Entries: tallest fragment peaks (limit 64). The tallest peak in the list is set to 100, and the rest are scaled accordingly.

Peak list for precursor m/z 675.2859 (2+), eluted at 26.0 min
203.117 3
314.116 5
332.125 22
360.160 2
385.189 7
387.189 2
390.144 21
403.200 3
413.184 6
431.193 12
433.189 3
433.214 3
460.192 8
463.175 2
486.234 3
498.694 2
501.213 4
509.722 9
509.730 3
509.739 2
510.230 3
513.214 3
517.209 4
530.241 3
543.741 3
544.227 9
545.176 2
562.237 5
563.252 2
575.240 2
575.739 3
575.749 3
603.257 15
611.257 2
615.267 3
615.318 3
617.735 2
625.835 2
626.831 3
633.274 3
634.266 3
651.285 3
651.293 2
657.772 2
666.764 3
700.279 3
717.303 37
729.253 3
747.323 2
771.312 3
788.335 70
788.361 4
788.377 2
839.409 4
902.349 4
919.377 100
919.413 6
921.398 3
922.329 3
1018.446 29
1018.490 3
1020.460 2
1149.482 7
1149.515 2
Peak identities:
| m/z | ion |
|---|---|
| 390.144 | y2+ |
| 603.257 | y4+ |
| 717.303 | y5+ |
| 788.335 | y6+ |
| 919.377 | y7+ |
| 460.192 | y7++ |
| 1018.446 | y8+ |
| 509.722 | y8++ |
| 1149.482 | y9+ |
| 575.240 | y9++ |
| 332.125 | b3+ |
| 431.193 | b4+ |
| 562.237 | b5+ |
| 633.274 | b6+ |
| 747.323 | b7+ |
| 700.279 | y5-NH3+ |
| 771.312 | y6-NH3+ |
| 902.349 | y7-NH3+ |
| 501.213 | y8-NH3++ |
| 314.116 | b3-H2O+ |
| 413.184 | b4-H2O+ |
| 544.227 | b5-H2O+ |
| 615.267 | b6-H2O+ |
| 403.200 | a4+ |
| 666.764 | prec-NH3++ |
| 575.739 | y9++ isotope |
Best candidate: EAMVMANNVY[+79.9663]K
Certainty: 99%
Molecular formula: C54H89N14O20PS2
Calculated monoisotopic mass: 1348.5557 Da
Precursor error: +1.2 ppm
Bonds covered: 7 of 10
Source protein: Anaphase-promoting complex subunit 7 (ANAPC7, Q9UJX3)
Location: 391-401

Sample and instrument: organism=Homo sapiens. Recorded for this sample: strain: HEK293T; material: cell lysate; extract: TiO2 phosphopeptide enrichment. Proteolysis was carried out with trypsin.